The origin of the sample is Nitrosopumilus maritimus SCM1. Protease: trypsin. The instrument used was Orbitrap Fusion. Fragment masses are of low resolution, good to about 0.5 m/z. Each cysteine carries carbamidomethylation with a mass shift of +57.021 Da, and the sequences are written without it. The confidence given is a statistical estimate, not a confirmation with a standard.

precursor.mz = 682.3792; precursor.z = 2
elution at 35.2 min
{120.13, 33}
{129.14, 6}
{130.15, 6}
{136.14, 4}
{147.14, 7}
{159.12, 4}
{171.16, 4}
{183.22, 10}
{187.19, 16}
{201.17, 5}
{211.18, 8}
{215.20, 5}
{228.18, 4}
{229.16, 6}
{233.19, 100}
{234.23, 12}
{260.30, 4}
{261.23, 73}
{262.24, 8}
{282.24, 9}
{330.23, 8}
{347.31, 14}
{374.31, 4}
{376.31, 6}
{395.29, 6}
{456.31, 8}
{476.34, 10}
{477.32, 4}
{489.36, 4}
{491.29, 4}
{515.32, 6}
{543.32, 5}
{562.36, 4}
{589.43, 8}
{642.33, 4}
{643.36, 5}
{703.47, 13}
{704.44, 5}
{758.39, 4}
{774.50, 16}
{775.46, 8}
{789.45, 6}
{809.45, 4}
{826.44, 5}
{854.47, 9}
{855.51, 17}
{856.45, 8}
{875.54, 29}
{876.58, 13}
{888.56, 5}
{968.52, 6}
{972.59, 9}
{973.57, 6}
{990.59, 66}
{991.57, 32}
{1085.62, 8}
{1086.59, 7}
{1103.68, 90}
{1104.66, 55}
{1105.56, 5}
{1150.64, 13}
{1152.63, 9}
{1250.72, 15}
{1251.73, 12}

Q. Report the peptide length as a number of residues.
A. Its length is 12 residues.

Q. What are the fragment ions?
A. 147.14 is y1 +K; 260.30 is y2 +I; 347.31 is y3 +S; 476.34 is y4 +E; 589.43 is y5 +L; 703.47 is y6 +N; 774.50 is y7 +A; 875.54 is y8 +T; 990.59 is y9 +D; 1103.68 is y10 +L; 1250.72 is y11 +F; 261.23 is b2 +IF; 374.31 is b3 +L; 489.36 is b4 +D; 775.46 is b7 +TAN; 888.56 is b8 +L; 129.14 is y1-H2O; 330.23 is y3-NH3; 972.59 is y9-H2O; 1085.62 is y10-H2O; 643.36 is b6-H2O; 758.39 is b7-NH3; 233.19 is a2; 562.36 is a5; 120.13 is Imm-F; 477.32 is y4 isotope; 704.44 is y6 isotope; 876.58 is y8 isotope; 991.57 is y9 isotope; 1251.73 is y11 isotope

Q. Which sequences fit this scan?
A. IFLDTANLESIK
ID confidence: near certain, 99%

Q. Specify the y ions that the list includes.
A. y1, y2, y3, y4, y5, y6, y7, y8, y9, y10 and y11.